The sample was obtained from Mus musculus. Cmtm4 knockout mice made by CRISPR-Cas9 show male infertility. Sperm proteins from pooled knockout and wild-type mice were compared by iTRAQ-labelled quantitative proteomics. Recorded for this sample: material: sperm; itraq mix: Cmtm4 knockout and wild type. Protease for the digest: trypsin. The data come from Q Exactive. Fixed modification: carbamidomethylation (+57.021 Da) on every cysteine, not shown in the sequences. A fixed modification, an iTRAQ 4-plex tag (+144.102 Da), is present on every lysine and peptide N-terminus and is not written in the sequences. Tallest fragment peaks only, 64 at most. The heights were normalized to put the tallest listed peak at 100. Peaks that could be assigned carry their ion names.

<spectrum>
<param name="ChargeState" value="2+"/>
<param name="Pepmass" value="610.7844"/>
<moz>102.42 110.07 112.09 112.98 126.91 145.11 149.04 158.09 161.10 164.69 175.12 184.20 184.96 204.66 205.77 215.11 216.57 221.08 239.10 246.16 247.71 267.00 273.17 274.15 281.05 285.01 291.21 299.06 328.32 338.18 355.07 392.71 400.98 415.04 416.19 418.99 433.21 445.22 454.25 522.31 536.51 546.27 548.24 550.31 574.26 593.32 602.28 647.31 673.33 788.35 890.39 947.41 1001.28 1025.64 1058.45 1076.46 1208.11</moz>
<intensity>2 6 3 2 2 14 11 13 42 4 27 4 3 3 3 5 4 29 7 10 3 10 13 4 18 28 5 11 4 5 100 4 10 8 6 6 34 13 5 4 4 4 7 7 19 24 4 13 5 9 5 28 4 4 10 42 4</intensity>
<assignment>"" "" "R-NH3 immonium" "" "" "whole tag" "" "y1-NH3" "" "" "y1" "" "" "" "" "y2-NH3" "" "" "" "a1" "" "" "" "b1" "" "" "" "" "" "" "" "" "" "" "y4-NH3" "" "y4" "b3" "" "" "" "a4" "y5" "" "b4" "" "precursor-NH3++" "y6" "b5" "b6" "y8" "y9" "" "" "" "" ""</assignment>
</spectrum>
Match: EGNEVDNSGR (99%)
PTMs: only the fixed ones | Chemical formula: C44[13C]3H77N16[15N]O21 | Monoisotopic mass: 1219.5551 Da | Error: -0.7 ppm | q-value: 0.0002 | Precursor neutral mass: 1219.554 Da